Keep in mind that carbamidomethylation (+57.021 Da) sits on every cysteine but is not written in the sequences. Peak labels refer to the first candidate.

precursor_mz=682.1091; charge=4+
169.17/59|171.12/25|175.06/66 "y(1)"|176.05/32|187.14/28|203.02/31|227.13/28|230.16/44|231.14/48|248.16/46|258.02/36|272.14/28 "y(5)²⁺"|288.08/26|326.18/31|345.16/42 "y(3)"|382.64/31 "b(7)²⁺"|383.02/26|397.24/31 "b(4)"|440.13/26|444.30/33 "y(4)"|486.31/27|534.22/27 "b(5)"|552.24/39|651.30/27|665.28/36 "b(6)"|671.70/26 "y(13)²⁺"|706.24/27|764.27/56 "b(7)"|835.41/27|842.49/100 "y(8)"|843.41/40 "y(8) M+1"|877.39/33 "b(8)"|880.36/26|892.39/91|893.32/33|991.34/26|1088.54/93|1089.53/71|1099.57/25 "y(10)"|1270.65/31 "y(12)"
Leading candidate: IPADHMVLMAGFTAGNEKGELVVLGR
P(correct): 99%
Also possible: none close
Formula: C120H197N33O35S2 | Mass error: -0.7 ppm | Backbone bonds with an ion: 13 of 25 | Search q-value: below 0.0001 | From protein: Bifunctional aspartokinase/homoserine dehydrogenase 1 (thrA, P00561) | Stretches of unproven order: I1-D4, M9-T13, G15-N16, E17-K18, G19-L21, L24-G25

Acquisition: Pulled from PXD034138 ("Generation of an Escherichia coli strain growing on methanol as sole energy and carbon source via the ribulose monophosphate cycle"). Derived from Escherichia coli. Experimental condition: material: cells. The digest was prepared with trypsin. Instrument | Orbitrap Fusion Lumos. MS2 resolution: low (0.5 m/z tolerance).